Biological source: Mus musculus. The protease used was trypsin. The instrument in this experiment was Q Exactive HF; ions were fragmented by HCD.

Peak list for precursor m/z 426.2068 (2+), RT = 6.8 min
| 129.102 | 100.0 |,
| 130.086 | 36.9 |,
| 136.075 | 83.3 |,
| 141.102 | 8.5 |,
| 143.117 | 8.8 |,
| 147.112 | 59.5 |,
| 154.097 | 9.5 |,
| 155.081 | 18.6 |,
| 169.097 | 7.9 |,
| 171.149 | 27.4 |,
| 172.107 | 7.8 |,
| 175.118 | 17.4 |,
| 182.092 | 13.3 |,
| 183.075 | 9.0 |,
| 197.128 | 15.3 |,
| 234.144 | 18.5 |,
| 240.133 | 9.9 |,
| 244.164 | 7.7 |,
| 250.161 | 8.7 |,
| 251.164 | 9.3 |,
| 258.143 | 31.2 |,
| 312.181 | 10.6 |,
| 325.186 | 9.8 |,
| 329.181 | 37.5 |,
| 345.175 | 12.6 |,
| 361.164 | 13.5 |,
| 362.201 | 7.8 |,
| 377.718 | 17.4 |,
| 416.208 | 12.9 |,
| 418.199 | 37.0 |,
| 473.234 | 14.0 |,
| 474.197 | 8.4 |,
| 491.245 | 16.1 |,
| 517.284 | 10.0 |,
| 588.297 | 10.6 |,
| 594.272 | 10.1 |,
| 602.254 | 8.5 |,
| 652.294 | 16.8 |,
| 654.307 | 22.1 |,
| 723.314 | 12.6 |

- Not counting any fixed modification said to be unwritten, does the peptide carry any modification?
  No.

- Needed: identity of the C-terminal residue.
  Lysine, K.

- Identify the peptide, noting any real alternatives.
  KEMANMK
Posterior probability: 95%
Competing matches: -

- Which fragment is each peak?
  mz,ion
129.102,y1-H2O
147.112,y1
130.086,y1-NH3
258.143,b2
723.314,y6
594.272,y5
240.133,b2-H2O

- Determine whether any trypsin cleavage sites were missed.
  The chain stayed uncut after K1, which makes 1.

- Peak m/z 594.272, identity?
  The m/z 594.272 peak is y5, meaning the last 5 residues (MANMK), charge 1+.

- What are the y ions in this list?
  y1, y5 and y6.

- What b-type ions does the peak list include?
  b2.